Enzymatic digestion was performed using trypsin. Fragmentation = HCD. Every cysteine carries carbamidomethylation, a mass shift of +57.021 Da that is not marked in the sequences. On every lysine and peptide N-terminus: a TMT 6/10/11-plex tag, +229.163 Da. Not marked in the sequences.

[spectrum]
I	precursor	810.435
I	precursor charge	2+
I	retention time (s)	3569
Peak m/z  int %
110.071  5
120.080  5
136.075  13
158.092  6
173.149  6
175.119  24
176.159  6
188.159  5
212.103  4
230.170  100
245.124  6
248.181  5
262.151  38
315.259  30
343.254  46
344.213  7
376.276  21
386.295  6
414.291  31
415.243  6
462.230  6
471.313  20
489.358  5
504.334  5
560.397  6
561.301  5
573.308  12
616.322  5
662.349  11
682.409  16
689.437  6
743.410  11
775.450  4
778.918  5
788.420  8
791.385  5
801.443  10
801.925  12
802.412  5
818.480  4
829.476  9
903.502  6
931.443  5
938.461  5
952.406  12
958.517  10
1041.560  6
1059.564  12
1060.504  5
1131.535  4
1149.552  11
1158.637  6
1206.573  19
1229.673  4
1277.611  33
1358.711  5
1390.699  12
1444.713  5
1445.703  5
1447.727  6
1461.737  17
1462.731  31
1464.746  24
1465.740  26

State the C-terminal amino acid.
Arginine, written R.

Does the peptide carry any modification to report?
No, none to report.

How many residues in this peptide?
A total of 13 residues.

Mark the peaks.
175.119 (y1 +R), 262.151 (y2 +S), 462.230 (y4 +AE), 561.301 (y5 +V), 662.349 (y6 +T), 791.385 (y7 +E), 938.461 (y8 +F), 1149.552 (y10 +PN), 1206.573 (y11 +G), 1277.611 (y12 +A), 343.254 (b1 +L), 414.291 (b2 +A), 471.313 (b3 +G), 682.409 (b5 +PN), 829.476 (b6 +F), 958.517 (b7 +E), 1059.564 (b8 +T), 1158.637 (b9 +V), 1229.673 (b10 +A), 1358.711 (b11 +E), 158.092 (y1-NH3), 245.124 (y2-NH3), 1131.535 (y10-H2O), 1041.560 (b8-H2O), 315.259 (a1), 386.295 (a2), 801.925 (prec-NH3^2+), 212.103 (int(PN)), 120.080 (imm(F)), 230.170 (intact tag)

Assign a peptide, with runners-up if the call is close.
1. LAGPNFETVAESR (secure)

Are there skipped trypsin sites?
None present.

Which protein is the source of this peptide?
Purine nucleoside phosphorylase (Pnp, P23492, Mus musculus), residues 195 to 207 (other genes whose proteins hold it: 2).

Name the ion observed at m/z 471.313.
What appears at m/z 471.313 is b3, namely the first 3 residues (LAG), charge 1+.